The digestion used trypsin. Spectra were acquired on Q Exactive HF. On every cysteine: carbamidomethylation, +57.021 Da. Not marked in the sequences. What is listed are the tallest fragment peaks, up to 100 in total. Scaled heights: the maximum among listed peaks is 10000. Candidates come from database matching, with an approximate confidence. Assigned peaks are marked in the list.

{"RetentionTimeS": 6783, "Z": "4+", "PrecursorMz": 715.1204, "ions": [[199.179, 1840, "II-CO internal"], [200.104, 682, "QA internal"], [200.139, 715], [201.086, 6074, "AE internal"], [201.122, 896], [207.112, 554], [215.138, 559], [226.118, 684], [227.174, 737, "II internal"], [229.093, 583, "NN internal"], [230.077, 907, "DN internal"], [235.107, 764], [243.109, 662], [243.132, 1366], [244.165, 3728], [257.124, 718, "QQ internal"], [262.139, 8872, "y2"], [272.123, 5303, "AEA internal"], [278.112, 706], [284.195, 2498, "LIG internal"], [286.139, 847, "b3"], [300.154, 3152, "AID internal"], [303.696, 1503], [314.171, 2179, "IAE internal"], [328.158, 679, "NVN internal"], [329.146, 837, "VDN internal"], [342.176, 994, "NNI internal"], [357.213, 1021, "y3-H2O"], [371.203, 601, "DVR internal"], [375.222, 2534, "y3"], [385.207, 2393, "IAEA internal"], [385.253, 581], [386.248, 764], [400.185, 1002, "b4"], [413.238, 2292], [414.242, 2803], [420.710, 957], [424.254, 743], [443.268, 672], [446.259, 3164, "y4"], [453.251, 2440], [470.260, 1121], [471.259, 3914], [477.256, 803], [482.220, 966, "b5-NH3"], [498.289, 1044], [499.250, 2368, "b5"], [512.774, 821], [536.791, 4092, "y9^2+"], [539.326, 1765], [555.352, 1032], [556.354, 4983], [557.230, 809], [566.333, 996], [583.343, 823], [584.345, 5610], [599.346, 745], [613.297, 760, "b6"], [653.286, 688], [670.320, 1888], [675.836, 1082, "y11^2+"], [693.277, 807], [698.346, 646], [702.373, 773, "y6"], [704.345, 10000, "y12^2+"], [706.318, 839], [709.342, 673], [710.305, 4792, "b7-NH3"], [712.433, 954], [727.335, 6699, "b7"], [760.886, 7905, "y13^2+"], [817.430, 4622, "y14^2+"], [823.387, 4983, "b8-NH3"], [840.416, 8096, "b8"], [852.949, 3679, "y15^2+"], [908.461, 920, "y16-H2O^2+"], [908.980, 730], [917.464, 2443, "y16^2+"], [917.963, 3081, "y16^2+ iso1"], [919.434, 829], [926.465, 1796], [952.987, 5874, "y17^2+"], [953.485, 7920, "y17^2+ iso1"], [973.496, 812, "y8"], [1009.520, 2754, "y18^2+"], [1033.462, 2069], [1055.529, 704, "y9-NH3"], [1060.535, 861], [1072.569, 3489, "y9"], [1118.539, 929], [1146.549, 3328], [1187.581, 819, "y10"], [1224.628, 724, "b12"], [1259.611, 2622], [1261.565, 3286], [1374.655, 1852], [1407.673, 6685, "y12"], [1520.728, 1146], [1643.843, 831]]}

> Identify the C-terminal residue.
Lysine (K)

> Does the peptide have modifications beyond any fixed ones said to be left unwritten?
No modification to report.

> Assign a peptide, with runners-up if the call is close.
{"AVDNVNNIIAEALIGYDVRDQQAIDK": "very strong, 99%"}

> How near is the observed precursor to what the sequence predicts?
The theoretical m/z is 715.1227, which gives an error of -3.2 ppm.